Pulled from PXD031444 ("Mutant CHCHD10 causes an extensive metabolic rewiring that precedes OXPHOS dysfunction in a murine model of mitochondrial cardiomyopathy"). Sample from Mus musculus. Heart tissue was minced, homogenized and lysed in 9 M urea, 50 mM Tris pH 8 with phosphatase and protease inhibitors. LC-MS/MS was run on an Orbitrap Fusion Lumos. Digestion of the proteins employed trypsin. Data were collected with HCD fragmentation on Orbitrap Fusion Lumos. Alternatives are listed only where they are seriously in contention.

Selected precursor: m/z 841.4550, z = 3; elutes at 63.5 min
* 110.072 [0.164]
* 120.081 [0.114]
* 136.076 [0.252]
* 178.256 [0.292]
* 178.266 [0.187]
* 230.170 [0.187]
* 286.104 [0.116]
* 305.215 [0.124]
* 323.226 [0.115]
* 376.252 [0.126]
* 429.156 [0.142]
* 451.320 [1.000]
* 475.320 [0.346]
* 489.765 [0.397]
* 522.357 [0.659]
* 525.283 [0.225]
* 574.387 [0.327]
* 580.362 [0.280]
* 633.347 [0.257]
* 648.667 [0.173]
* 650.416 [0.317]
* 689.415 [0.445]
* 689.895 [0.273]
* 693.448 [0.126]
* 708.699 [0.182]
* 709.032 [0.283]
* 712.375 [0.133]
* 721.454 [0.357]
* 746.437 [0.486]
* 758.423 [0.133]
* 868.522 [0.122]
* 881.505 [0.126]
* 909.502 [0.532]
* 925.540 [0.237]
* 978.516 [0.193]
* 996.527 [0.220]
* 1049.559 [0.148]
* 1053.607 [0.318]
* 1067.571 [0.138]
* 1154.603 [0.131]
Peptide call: [TMTpro]-AVVN[Deamidated]GYSASDTVGAGFAQAK[TMTpro]
Match probability: 0.99
Elemental formula: C99[13C]14H178N24[15N]4O36
Error: +4.8 ppm
Explained intensity: 65%
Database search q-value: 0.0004
Fragment matches:
F immonium 120.08
Y immonium 136.08
whole tag 305.22
b1 376.25
y1 451.32
b2 475.32
y2 522.36
b3 574.39
y3 650.42
b4 689.42
y4 721.45
b5 746.44
y5 868.52
a6 881.51
b6 909.50
y6 925.54
b7-H2O 978.52
b7 996.53
b8-H2O 1049.56
y8 1053.61
b8 1067.57
b9 1154.60